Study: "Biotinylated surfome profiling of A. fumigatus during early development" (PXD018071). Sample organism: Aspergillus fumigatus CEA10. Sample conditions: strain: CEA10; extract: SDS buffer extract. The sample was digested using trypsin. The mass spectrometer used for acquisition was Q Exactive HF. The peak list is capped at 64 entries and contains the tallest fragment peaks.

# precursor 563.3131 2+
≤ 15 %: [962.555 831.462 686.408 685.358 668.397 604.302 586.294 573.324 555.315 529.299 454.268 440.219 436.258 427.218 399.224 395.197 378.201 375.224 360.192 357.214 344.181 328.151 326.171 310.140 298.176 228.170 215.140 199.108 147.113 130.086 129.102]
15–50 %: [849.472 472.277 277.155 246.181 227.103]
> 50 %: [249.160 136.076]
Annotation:
147.113 → y1
246.181 → y2
375.224 → y3
472.277 → y4
573.324 → y5
686.408 → y6
849.472 → y7
962.555 → y8
277.155 → b2
440.219 → b3
129.102 → y1-H2O
130.086 → y1-NH3
228.170 → y2-H2O
357.214 → y3-H2O
454.268 → y4-H2O
555.315 → y5-H2O
668.397 → y6-H2O
831.462 → y7-H2O
249.160 → a2
199.108 → internal TP
215.140 → internal LT
227.103 → internal PE
310.140 → internal TPE-H2O
326.171 → internal PEV
328.151 → internal TPE
360.192 → internal YLT-H2O
378.201 → internal YLT
427.218 → internal TPEV
136.076 → imm Y
Top candidate: YLYLTPEVK 0.99
Modifications: none
Elemental formula: C55H84N10O15
Calculated monoisotopic mass: 1124.6118 Da
Mass error: -0.1 ppm
Share of listed intensity explained: 96%
Cleavages seen: 8 of 8
Species: Aspergillus fumigatus
Order not shown by the fragments: none